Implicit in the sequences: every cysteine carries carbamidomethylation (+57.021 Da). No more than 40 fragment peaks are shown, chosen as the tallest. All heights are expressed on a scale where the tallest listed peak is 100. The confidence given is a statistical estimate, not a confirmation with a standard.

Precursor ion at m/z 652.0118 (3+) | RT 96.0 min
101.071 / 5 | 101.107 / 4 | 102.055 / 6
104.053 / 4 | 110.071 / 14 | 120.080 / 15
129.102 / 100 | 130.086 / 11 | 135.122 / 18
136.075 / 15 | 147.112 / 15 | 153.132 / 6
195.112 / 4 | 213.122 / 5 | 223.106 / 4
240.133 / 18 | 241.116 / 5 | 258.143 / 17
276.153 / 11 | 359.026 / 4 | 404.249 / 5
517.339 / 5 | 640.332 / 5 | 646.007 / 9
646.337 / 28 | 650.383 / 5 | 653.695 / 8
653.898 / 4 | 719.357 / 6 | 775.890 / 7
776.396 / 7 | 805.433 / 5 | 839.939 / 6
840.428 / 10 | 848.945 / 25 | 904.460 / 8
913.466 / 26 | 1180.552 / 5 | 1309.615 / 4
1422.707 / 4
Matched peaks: 101.107 = a1; 102.055 = immonium E; 104.053 = immonium M; 129.102 = y1-H2O; 130.086 = y1-NH3; 136.075 = immonium Y; 147.112 = y1; 240.133 = b2-H2O; 241.116 = b2-NH3; 258.143 = b2; 276.153 = y2; 404.249 = y3; 646.007 = parent-H2O^3; 646.337 = parent-NH3^3; 719.357 = b12^2; 775.890 = b13^2; 776.396 = b13^2 M+1; 805.433 = y13^2; 839.939 = b14^2; 840.428 = y14-NH3^2; 848.945 = y14^2; 904.460 = b15^2; 913.466 = y15^2
Interpretation: KESYSALMRELELKEK
Chance of being right: 90%
Modifications: none
Precursor mass error: -5.4 ppm
Bonds covered: 7 of 15
Protein's organism: Homo sapiens
Observed mass: 1953.014 Da

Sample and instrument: The sample was prepared from Homo sapiens. Digestion was done with trypsin. Tandem mass spectra were obtained by HCD.